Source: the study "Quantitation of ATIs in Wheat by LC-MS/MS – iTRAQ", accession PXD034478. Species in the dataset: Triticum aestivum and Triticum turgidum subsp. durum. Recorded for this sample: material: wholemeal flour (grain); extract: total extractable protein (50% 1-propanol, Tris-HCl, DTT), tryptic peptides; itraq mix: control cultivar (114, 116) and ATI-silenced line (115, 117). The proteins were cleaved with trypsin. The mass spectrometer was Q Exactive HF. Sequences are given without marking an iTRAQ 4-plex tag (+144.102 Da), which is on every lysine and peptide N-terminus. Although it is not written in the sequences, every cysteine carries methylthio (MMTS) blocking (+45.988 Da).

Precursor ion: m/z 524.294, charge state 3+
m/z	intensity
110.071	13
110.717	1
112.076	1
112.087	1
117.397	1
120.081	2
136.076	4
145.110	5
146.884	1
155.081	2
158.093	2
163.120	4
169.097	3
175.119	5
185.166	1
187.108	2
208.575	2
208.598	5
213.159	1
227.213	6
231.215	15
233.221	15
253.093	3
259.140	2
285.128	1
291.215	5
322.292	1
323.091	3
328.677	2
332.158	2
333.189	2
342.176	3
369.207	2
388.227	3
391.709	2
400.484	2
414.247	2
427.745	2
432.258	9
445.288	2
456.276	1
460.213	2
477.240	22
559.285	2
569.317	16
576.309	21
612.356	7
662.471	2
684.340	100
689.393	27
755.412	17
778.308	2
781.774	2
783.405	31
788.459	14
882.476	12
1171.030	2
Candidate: STVHDVVLVGGSTR
Estimated probability: 95%
Lower-ranked matches: -
Bond coverage: 9 of 13
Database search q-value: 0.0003
Stretches of unproven order: S1-T2, G10-T13
Fragment ions:
  175.119 y1+ +R
  477.240 y5+
  576.309 y6+ +V
  689.393 y7+ +L
  788.459 y8+ +V
  333.189 b2+ +ST
  432.258 b3+ +V
  569.317 b4+ +H
  684.340 b5+ +D
  783.405 b6+ +V
  882.476 b7+ +V
  158.093 y1-NH3+
  259.140 y2-NH3+
  460.213 y5-NH3+
  559.285 y6-NH3+
  414.247 b3-H2O+
  755.412 a6+
  185.166 internal VL-CO
  213.159 internal VL
  253.093 internal HD
  110.071 immonium H
  112.087 immonium R-NH3
  145.110 intact tag